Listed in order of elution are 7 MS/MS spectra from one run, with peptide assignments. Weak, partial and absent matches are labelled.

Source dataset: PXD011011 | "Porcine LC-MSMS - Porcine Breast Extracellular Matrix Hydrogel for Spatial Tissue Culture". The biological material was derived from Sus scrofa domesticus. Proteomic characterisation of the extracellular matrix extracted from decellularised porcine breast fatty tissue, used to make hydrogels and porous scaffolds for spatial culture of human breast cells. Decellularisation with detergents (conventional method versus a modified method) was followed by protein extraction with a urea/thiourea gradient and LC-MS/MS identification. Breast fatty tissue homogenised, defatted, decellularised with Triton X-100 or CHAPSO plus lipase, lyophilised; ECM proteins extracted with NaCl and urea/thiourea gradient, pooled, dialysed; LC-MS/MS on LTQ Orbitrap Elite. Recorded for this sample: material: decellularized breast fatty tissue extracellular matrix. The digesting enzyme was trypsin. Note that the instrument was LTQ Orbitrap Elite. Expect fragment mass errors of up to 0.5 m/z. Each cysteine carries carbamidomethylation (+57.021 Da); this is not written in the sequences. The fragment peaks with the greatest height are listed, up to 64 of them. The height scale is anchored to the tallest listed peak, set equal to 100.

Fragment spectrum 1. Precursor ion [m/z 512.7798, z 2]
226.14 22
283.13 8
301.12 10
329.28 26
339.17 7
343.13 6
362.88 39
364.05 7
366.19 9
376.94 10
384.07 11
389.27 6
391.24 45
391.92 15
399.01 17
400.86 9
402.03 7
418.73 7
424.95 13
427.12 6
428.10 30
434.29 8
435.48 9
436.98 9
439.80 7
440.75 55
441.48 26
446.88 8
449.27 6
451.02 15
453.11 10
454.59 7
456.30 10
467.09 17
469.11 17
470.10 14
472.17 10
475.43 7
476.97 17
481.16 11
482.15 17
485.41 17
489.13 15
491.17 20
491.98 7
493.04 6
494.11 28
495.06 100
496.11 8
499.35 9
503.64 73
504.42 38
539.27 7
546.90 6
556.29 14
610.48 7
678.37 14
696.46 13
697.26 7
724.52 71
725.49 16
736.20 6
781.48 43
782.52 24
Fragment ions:
y(3)	329.28
y(4)	428.10
y(5)	499.35
y(6)	556.29
y(8)	724.52
y(8)++	362.88
y(9)	781.48
y(9)++	391.24
y(10)++	440.75
b(4)	301.12
b(6)	469.11
b(9)	696.46
y(6)-NH3	539.27
y(7)-NH3	610.48
b(3)-H2O	226.14
b(4)-H2O	283.13
b(9)-H2O	678.37
precursor-H2O++	503.64
y(8) isotope	725.49
y(9) isotope	782.52
Rank 1: GSVGPAGAVGPR
Posterior probability: 0.99
Matched intensity: 48%; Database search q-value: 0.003; Peptide ends: one end was not made by the enzyme; Order taken from the database: G1-S2, P5-A6, G10-R12

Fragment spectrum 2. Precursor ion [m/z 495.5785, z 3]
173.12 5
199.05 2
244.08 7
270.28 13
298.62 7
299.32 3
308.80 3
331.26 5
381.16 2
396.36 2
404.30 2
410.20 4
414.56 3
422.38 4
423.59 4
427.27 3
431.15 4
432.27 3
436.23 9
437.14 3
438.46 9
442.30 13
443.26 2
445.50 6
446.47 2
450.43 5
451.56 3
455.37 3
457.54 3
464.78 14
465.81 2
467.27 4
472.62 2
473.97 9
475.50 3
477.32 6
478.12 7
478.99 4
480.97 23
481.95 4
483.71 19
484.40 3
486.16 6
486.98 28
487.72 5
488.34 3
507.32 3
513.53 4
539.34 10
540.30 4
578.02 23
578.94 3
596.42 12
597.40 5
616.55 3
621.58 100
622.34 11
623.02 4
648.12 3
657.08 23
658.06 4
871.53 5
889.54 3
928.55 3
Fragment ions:
y(4)	442.30
y(5)	539.34
y(5)++	270.28
y(6)	596.42
y(10)++	480.97
y(12)++	578.02
y(13)++	621.58
y(14)++	657.08
y(14)+++	438.46
b(2)	173.12
b(3)	244.08
b(10)	889.54
b(11)++	473.97
b(10)-H2O++	436.23
b(11)-H2O++	464.78
y(4) isotope	443.26
y(5) isotope	540.30
y(6) isotope	597.40
Rank 1: DGASGHPGPIGPP[Oxidation]GPR
Posterior probability: 0.70
Next best: DGASGHPGPIGPPGP[Oxidation]R - 0.05; something else - 0.25
The peaks do not settle the modification site.

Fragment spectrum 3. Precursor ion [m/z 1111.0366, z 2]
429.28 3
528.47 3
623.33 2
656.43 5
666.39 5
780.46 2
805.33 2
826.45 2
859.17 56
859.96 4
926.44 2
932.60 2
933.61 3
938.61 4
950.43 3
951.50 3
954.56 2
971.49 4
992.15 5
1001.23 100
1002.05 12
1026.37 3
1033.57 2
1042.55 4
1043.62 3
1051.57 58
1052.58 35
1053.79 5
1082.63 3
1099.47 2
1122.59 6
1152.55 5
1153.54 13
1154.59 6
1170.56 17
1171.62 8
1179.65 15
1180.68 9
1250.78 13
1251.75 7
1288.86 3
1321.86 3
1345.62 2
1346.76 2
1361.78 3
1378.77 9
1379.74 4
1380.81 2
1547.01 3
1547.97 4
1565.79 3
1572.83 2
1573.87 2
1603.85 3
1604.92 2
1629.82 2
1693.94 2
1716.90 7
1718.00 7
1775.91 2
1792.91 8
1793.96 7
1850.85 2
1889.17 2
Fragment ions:
y(5)	429.28
y(6)	528.47
y(8)	656.43
y(11)	938.61
y(12)	1051.57
y(13)	1122.59
y(14)	1179.65
y(15)	1250.78
y(16)	1321.86
y(17)	1378.77
y(20)	1603.85
y(21)	1716.90
y(21)++	859.17
y(24)++	1001.23
b(11)	971.49
b(12)	1042.55
b(13)	1099.47
b(14)	1170.56
b(18)	1565.79
b(20)	1693.94
b(21)	1792.91
y(12)-H2O	1033.57
y(17)-NH3	1361.78
b(9)-NH3	826.45
b(11)-NH3	954.56
b(14)-H2O	1152.55
b(14)-NH3	1153.54
b(21)-NH3	1775.91
b(12) isotope	1043.62
y(12) isotope	1052.58
b(14)-NH3 isotope	1154.59
b(14) isotope	1171.62
y(14) isotope	1180.68
y(15) isotope	1251.75
y(17) isotope	1379.74
y(20) isotope	1604.92
y(21) isotope	1718.00
b(21) isotope	1793.96
Rank 1: GYP[Oxidation]GNP[Oxidation]GPAGAAGAP[Oxidation]GPQGAVGPAGK
Posterior probability: 0.70
Next best: something else - 0.30

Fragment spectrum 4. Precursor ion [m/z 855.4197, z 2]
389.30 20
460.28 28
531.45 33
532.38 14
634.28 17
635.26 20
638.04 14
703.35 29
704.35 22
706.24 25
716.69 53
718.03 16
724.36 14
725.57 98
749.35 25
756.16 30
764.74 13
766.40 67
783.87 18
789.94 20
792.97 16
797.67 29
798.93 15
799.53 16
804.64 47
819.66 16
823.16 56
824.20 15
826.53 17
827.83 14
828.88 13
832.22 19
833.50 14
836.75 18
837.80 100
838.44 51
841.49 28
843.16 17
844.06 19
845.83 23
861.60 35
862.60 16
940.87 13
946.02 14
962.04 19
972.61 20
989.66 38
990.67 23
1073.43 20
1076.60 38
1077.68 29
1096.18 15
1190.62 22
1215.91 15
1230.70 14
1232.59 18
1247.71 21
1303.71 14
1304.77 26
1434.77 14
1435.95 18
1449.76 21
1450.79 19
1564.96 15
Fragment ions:
y(3)	389.30
y(4)	460.28
y(5)	531.45
y(8)	804.64
y(9)	861.60
y(10)	989.66
y(11)	1076.60
y(12)	1190.62
y(13)	1247.71
y(15)	1449.76
y(15)++	725.57
y(16)++	798.93
b(6)	634.28
b(15)	1434.77
y(10)-NH3	972.61
y(13)-NH3	1230.70
b(13)-H2O	1232.59
b(14)-H2O	1303.71
b(14)-NH3	1304.77
y(7) or b(7)-H2O	703.35
y(5) isotope	532.38
y(9) isotope	862.60
y(10) isotope	990.67
y(11) isotope	1077.68
y(15) isotope	1450.79
Rank 1: LFSDGNSQGTTAAAIEK
Posterior probability: 0.99
Matched intensity: 41%; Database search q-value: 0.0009; Peptide ends: one end was not made by the enzyme; Order taken from the database: S3-D4, T10-A12, E16-K17

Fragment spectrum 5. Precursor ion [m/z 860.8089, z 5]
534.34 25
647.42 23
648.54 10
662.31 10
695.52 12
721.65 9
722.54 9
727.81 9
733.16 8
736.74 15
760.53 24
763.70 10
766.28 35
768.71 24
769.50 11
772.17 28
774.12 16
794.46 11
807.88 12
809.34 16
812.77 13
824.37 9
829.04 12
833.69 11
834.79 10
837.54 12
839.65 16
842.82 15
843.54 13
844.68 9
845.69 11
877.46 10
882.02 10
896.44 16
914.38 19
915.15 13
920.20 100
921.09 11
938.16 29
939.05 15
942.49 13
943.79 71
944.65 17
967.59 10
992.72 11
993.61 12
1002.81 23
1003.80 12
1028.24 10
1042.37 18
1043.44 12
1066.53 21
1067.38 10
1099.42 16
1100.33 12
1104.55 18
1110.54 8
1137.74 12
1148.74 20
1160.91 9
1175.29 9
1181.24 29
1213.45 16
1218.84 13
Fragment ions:
y(4)	534.34
y(5)	647.42
y(6)	760.53
b(17)++	992.72
b(19)++	1099.42
b(20)++	1148.74
b(20)+++	766.28
b(21)++	1213.45
y(5) isotope	648.54
Rank 1: KNHEEEMRDLQNVSTGDVNVEMNAAP[Oxidation]GVDLTELLNNMR at M+1
Posterior probability: 0.60
Next best: KNHEEEMRDLQNVSTGDVNVEM[Oxidation]NAAPGVDLTELLNNMR at M+1 - 0.15; something else - 0.25
The peaks do not settle the modification site.

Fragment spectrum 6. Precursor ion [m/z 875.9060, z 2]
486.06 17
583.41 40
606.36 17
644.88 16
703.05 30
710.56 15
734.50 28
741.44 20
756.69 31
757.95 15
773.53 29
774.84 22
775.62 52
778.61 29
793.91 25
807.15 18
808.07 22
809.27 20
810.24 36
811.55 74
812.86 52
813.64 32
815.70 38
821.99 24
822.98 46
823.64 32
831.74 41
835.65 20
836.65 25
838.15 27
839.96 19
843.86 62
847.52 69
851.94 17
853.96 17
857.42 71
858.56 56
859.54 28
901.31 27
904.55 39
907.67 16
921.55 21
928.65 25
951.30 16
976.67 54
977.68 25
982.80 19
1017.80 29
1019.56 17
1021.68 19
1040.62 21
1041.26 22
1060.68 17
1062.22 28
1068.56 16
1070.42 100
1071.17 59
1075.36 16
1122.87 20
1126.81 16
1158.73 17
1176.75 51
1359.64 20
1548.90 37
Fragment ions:
y(7)	775.62
y(8)	904.55
y(9)	1017.80
b(5)	606.36
b(6)	734.50
b(7)	847.52
b(8)	976.67
b(10)	1176.75
b(13)	1548.90
b(10)-H2O	1158.73
b(8) isotope	977.68
Rank 1: TDLEM[Oxidation]QIESLNEELA
Posterior probability: 0.85
Next best: something else - 0.15
Matched intensity: 21%; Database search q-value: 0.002; Peptide ends: one end was not made by the enzyme; Order taken from the database: T1-M5, S9-L10, N11-E13, L14-A15

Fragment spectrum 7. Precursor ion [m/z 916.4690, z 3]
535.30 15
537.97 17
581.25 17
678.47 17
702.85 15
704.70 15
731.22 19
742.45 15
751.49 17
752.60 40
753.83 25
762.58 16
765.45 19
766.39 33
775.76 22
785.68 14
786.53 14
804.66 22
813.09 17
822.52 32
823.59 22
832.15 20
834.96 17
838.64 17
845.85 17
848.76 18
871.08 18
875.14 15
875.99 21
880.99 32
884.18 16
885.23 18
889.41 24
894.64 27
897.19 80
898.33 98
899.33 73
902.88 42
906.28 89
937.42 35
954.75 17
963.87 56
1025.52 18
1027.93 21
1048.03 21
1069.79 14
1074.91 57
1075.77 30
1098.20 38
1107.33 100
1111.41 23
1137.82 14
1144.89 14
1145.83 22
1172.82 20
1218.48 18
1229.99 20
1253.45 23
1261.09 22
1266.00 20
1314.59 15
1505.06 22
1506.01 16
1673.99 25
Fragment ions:
y(6)	751.49
y(9)	1074.91
y(9)++	537.97
y(14)++	752.60
y(17)++	906.28
y(18)++	963.87
y(20)++	1107.33
b(5)	535.30
b(7)	822.52
b(8)	937.42
b(14)++	765.45
b(16)	1673.99
b(21)++	1137.82
b(7) isotope	823.59
y(9) isotope	1075.77
Rank 1: NSAYVTWDPPIIDGGSPIINYVVEK
Posterior probability: 0.90
Matched intensity: 33%; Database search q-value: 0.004; Order taken from the database: N1-V5, T6-W7, P9-I11, I12-G14, G15-S16, P17-I19, N20-Y21, V22-K25